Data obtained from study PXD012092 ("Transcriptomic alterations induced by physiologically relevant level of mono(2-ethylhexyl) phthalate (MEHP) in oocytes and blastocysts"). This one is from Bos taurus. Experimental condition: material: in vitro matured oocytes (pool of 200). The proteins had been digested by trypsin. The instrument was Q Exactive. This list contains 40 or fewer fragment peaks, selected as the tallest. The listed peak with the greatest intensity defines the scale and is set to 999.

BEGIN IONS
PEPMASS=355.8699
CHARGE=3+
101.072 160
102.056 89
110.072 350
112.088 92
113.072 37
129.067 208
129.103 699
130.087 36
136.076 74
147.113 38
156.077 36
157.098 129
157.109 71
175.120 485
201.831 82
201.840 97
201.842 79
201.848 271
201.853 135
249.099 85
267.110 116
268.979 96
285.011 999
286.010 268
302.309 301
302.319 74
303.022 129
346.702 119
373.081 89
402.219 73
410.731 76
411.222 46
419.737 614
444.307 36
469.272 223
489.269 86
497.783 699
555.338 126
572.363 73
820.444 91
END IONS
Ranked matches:
  AGVEHQLRR | 99%
Modified residues: none; Elemental formula: C44H76N18O13; Share of listed intensity explained: 60%; Bonds covered: 6 of 8; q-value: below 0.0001; Source protein: Aurora kinase A (AURKA, Q2TA06); Observed mass: 1064.588 Da
Fragment matches:
a2 101.072
imm(E) 102.056
imm(H) 110.072
imm(R-NH3) 112.088
b2 129.067
internal GV-CO 129.103
internal GV 157.098
y1-H2O 157.109
y1 175.120
internal EH-H2O 249.099
internal EH 267.110
y5-NH3++ 346.702
y6-H2O++ 410.731
y6-NH3++ 411.222
y6++ 419.737
y3 444.307
y7++ 469.272
y8-NH3++ 489.269
y8++ 497.783
y4-NH3 555.338
y4 572.363